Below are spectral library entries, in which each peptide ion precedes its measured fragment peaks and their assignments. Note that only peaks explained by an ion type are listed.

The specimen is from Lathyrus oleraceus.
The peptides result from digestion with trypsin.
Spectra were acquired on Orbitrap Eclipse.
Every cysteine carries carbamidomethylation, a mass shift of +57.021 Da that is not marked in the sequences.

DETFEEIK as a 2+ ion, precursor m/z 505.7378
217.082   100 a2
766.399   85 y6
86.096   52 L/I immonium
665.351   47 y5
245.077   42 b2
120.081   41 F immonium
84.044   36 E-H2O immonium
129.102   36 y1-H2O
147.113   34 y1
260.197   33 y2
518.283   29 y4
84.081   22 K-NH3 immonium
102.055   21 E immonium
130.086   15 y1-NH3
406.162   15 internal-FEE
389.238   13 y3
371.230   13 y3-H2O
500.272   11 y4-H2O
88.039   10 a1
378.168   7 internal-ETF
328.115   7 b3-H2O
346.125   6 b3
Certainty: 99%

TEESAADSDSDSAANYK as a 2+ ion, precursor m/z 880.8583
1243.506   100 y12
1172.468   94 y11
231.098   73 b2
1057.442   69 y10
203.102   58 a2
1401.574   39 y14
1314.542   39 y13
970.410   36 y9
855.385   34 y8
653.326   30 y6
360.141   29 b3
495.256   25 y4
424.220   25 y3
500.198   14 b5-H2O
429.162   13 b4-H2O
1530.619   12 y15
310.177   12 y2
566.293   12 y5
768.352   11 y7
342.129   10 b3-H2O
571.238   10 b6-H2O
447.172   10 b4
270.108   9 internal-ESA-H2O
1154.450   9 y11-H2O
259.092   9 internal-EE
589.246   7 b6
1225.493   7 y12-H2O
407.192   7 y3-NH3
213.087   7 b2-H2O
199.071   6 internal-ES-H2O
1226.478   6 y12-NH3
871.857   6 p-H2O++
518.209   5 b5
147.113   5 y1
1512.599   5 y15-H2O
159.076   5 internal-SA
1039.431   5 y10-H2O
288.119   4 internal-ESA
490.211   4 a5
345.142   4 internal-SAAD
1040.408   4 y10-NH3
241.084   3 internal-EE-H2O
478.229   3 y4-NH3
131.082   3 internal-SA-CO
130.086   3 y1-NH3
704.276   3 b7
129.101   3 y1-H2O
217.083   3 internal-ES
359.156   3 internal-ESAA
405.123   3 internal-DSDS
Certainty: 99%

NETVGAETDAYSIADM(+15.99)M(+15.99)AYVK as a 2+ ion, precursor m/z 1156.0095
327.130   100 b3-H2O
244.092   65 b2
960.417   63 y8
1160.533   61 y10
426.198   50 b4-H2O
896.419   48 y8-CH4SO
1096.533   45 y10-CH4SO
1323.596   38 y11
345.140   33 b3
1259.601   31 y11-CH4SO
1546.708   30 y14-CH4SO
1394.631   28 y12
1610.706   27 y14
1330.636   25 y12-CH4SO
889.379   25 y7
774.354   23 y6
1509.657   23 y13
1073.502   22 y9
1445.662   21 y13-CH4SO
1803.811   20 y17-CH4SO
226.082   20 b2-H2O
710.354   20 y6-CH4SO
1009.505   18 y9-CH4SO
825.380   17 y7-CH4SO
1675.762   17 y15-CH4SO
554.257   16 b6-H2O
1867.814   15 y17
572.270   12 b6
627.317   11 y5
216.098   11 a2
970.410   11 b10-H2O
501.232   10 b5
409.244   10 y3
480.282   10 y4
555.241   10 b6-NH3
683.305   10 b7-H2O
328.115   8 b3-NH3
701.309   8 b7
988.428   8 b10
246.181   7 y2
1133.477   7 b11-H2O
444.209   7 b4
258.145   6 internal-TVG
329.183   6 internal-TVGA
147.112   6 y1
357.178   6 internal-VGAE
483.221   6 b5-H2O
917.386   5 b9
784.349   5 b8-H2O
359.156   5 internal-GAET
1151.491   5 b11
1810.787   5 y16
484.203   5 b5-NH3
227.066   5 b2-NH3
1746.791   5 y16-CH4SO
563.319   4 y5-CH4SO
Certainty: 98%

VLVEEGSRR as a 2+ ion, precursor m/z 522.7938
185.165   100 a2
175.119   79 y1
473.259   66 y8++
213.160   64 b2
416.717   60 y7++
815.398   49 y7-NH3
513.785   42 p-H2O++
716.329   32 y6-NH3
302.662   30 y5++
832.424   29 y7
733.357   29 y6
870.465   28 b8
201.123   26 internal-VE-CO
86.096   25 L/I immonium
475.274   18 y4
587.291   18 y5-NH3
604.316   15 y5
367.182   14 y6++
458.246   13 y4-NH3
312.228   11 b3
229.118   10 internal-VE
238.140   10 y4++
928.483   10 y8-NH3
84.044   8 E-H2O immonium
842.472   7 a8
112.087   6 R-NH3 immonium
945.515   4 y8
814.415   4 y7-H2O
358.161   3 internal-VEE
158.092   3 y1-NH3
102.055   3 E immonium
Certainty: 99%

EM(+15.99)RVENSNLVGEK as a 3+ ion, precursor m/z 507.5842
333.177   100 y3
432.246   88 y4
514.244   57 b4-H2O
545.330   45 y5
129.102   39 y1-H2O
102.055   38 a1
147.113   36 y1
415.176   30 b3-H2O
659.372   30 y6
643.282   28 b5-H2O
757.332   25 b6-H2O
746.405   22 y7
130.086   21 y1-NH3
486.251   16 p-CH4SO+++
958.402   15 b8-H2O
976.410   15 b8
860.446   14 y8
661.299   13 b5
258.145   12 y2-H2O
775.344   12 b6
315.167   11 y3-H2O
844.367   11 b7-H2O
276.155   10 y2
622.833   9 y11++
422.684   9 b7-H2O++
843.419   9 y8-NH3
912.416   8 b8-CH4SO
Certainty: 99%

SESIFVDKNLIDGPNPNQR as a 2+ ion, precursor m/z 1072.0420
782.390   100 y7
1238.627   25 y11 isotope
897.417   22 y8
1237.622   18 y11
514.276   16 y4
304.114   16 b3
1010.497   16 y9
399.187   15 b4-H2O
286.103   14 b3-H2O
1366.723   14 y12 isotope
1124.586   14 y10 isotope
1123.585   11 y10
1063.538   11 p-NH3++
1361.691   11 b12
1480.746   11 y13
1365.716   10 y12
217.082   8 b2
417.199   7 b4
546.258   6 b5-H2O
1134.591   6 b10 isotope
1020.499   6 b9
725.365   6 y6
1579.808   5 y14
175.118   5 y1
1133.585   5 b10
564.268   4 b5
536.270   4 a5
683.868   4 y12++ isotope
1003.476   4 b9-NH3
740.878   4 y13++
120.080   4 F immonium
683.367   4 y12++
173.128   4 internal-SI-CO
348.193   4 internal-SIF
765.361   4 y7-NH3
663.337   4 b6
1247.670   3 b11 isotope
303.175   3 y2
362.170   3 internal-FVD
189.087   3 a2
1463.734   3 y13-NH3
1246.674   3 b11
1221.618   3 y11-NH3 isotope
497.248   3 y4-NH3
1220.607   3 y11-NH3
628.320   2 y5
389.201   2 a4
244.129   2 internal-DK
645.327   2 b6-H2O
201.123   2 internal-SI
781.909   2 y14-NH3++
790.424   2 y14++
Certainty: 99%